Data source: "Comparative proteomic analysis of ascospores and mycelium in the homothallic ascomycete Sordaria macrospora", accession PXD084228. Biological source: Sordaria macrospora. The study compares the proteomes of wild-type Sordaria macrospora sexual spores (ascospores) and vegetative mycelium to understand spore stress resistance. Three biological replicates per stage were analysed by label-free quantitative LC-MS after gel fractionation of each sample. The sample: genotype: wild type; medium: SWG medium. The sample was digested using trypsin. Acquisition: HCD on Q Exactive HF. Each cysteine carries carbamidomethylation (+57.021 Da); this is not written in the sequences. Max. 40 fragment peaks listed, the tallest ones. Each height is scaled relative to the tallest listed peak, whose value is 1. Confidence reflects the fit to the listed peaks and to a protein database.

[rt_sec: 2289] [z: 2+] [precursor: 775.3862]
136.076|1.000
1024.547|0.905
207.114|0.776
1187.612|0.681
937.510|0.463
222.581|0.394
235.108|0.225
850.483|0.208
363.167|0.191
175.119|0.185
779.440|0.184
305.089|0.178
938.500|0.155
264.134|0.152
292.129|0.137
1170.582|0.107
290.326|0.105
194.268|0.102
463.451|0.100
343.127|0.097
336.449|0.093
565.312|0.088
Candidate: AYQYSSATLNYIR
How sure: almost certain
Mods: none
Theoretical neutral mass: 1548.7573 Da
Error: +0.4 ppm
Cleavages seen: 8 of 12
Source protein: Phospho-2-dehydro-3-deoxyheptonate aldolase (SMACR_04834, A0A8S8ZV66)
Position in protein: 162-174
Peak identities: y1 at 175.119 | y4 at 565.312 | y6 at 779.440 | y7 at 850.483 | y8 at 937.510 | y9 at 1024.547 | y10 at 1187.612 | b2 at 235.108 | b3 at 363.167 | y10-NH3 at 1170.582 | a2 at 207.114 | int(YQ-CO) at 264.134 | int(YQ) at 292.129 | Y immonium at 136.076